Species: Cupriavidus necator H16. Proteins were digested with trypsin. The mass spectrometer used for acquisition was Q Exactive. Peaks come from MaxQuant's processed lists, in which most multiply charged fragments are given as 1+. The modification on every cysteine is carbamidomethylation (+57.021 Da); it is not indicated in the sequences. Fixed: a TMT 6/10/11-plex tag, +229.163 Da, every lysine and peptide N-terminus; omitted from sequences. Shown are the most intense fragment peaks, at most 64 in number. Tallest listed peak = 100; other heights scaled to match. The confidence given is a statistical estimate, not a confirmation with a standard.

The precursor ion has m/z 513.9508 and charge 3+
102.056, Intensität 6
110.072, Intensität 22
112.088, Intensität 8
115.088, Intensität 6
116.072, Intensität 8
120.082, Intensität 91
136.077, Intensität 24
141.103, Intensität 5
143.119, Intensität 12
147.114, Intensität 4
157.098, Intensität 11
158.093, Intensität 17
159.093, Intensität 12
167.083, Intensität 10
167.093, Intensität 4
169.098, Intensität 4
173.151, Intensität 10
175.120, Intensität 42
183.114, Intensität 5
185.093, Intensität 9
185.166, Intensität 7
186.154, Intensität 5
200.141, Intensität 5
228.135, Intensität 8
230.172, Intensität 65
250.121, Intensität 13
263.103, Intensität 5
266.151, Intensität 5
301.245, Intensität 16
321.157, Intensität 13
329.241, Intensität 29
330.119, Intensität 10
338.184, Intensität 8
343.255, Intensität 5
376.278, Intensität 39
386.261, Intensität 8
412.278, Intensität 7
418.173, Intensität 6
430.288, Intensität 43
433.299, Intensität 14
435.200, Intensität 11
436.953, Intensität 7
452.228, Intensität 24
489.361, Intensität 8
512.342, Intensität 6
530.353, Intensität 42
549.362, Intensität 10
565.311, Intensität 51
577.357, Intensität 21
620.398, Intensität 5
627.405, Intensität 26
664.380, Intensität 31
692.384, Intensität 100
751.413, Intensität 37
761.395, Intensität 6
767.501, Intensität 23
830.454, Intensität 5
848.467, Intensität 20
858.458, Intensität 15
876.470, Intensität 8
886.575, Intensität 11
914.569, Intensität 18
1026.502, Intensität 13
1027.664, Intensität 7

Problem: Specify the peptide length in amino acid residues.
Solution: It contains 11 residues.

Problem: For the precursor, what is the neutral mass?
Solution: The calculation (m/z − 1.00728) × 3 returns 1538.831 Da.

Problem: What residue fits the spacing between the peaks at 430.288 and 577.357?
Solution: A residue mass of 147.068, that of phenylalanine (F), matches the observed gap of 147.069.

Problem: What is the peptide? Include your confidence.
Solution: VTFDPSVINYR, near certain, 99%

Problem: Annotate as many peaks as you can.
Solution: y1 +R (175.12), y2 +Y (338.18), y3 +N (452.23), y4 +I (565.31), y5 +V (664.38), y6 +S (751.41), y7 +P (848.47), b1 +V (329.24), b2 +T (430.29), b3 +F (577.36), b4 +D (692.38), b6 +PS (876.47), y1-NH3 (158.09), y2-NH3 (321.16), y3-NH3 (435.20), y7-H2O (830.45), b2-H2O (412.28), b6-H2O (858.46), a1 (301.25), a3 (549.36), int. PS-CO (157.10), int. PS-H2O (167.08), int. PS (185.09), int. IN-CO (200.14), int. IN (228.14), int. FD (263.10), imm(R-NH3) (112.09), imm(F) (120.08), imm(Y) (136.08), cleaved tag (230.17)

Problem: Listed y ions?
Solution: y1, y2, y3, y4, y5, y6 and y7.

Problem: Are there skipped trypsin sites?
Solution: No.